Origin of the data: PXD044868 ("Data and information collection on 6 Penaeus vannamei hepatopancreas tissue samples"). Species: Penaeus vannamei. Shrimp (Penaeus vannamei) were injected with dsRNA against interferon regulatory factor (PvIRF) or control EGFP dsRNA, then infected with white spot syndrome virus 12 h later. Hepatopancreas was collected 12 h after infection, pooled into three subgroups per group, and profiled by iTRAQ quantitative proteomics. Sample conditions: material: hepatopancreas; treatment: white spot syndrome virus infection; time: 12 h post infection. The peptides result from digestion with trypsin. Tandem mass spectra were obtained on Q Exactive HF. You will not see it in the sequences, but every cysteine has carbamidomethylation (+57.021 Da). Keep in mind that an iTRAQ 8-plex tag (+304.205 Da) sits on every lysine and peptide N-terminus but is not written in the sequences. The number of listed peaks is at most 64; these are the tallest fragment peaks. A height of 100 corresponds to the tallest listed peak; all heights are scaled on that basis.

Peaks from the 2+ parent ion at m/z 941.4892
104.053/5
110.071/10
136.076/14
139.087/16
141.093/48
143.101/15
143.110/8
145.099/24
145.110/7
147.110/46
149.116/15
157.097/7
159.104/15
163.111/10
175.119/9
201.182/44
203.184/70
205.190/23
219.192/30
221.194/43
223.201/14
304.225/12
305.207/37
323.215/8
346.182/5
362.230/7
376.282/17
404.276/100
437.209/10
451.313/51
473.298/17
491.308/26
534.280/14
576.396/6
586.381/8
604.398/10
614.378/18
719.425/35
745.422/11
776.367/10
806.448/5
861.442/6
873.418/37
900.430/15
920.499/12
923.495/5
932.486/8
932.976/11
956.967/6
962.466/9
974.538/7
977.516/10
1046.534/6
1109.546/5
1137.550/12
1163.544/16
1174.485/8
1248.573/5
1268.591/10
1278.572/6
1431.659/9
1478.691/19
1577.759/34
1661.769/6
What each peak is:
y1+ +K	451.313
y2+ +Y	614.378
y3+ +M	745.422
y5+ +GC	962.466
y7+ +SN	1163.544
y8+ +D	1278.572
y10+ +SL	1478.691
b1+ +V	404.276
b2+ +S	491.308
b3+ +L	604.398
b4+ +D	719.425
b5+ +S	806.448
b6+ +N	920.499
b7+ +G	977.516
b8+ +C	1137.550
b9+ +M	1268.591
b10+ +Y	1431.659
b2-H2O+	473.298
b3-H2O+	586.381
a1+	376.282
a3+	576.396
a8+	1109.546
parent-H2O++	932.486
parent-NH3++	932.976
Imm-M	104.053
Imm-Y	136.076
Proposed sequence: VSLDSNGCMYK (confident, 99%)
Modified residues: only the fixed ones
Formula: C66[13C]14H132N20[15N]2O25S2
Bonds covered: 10 of 10
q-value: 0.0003
Observed mass: 1880.964 Da
Order taken from the database: none